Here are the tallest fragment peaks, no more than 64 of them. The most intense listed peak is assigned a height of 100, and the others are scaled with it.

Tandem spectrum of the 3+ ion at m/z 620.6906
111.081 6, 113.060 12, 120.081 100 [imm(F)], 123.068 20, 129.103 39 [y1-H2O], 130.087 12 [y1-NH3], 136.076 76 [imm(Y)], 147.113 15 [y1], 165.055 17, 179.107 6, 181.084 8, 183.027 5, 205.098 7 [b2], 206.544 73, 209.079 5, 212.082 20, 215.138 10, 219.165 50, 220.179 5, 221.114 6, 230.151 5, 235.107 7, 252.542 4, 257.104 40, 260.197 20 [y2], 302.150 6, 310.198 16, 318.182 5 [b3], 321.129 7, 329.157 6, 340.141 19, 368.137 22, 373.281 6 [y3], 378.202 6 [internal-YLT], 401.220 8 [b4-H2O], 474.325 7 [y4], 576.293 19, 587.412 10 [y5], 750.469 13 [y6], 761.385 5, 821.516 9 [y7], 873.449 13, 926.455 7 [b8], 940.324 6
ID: FGLTKYESLAYLTLLK
Certainty: very high
Modified residues: none
Calculated monoisotopic mass: 1859.0444 Da
Error: +3.0 ppm
Bonds covered: 10 of 15
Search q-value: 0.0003
Protein match: HTH-type sugar sensing transcriptional regulator TrmBL1 (trmBL1, Q8U4G4)
Position in protein: 13-28
Species: Pyrococcus furiosus
Precursor neutral mass: 1859.050 Da

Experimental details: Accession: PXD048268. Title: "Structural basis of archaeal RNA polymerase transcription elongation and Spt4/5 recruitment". The sample was sourced from Pyrococcus furiosus. Recorded for this sample: material: His-tag affinity eluate from cell lysate; genotype: His-tagged rpoD (RNA polymerase subunit D); treatment: pulldown bait: His-tagged RNA polymerase; time: 12 hours growth; medium: half-strength SME with yeast extract, peptone, pyruvate; setting: 95 °C, anaerobic. The protein sample was treated with trypsin for digestion. Instrument used: Q Exactive HF.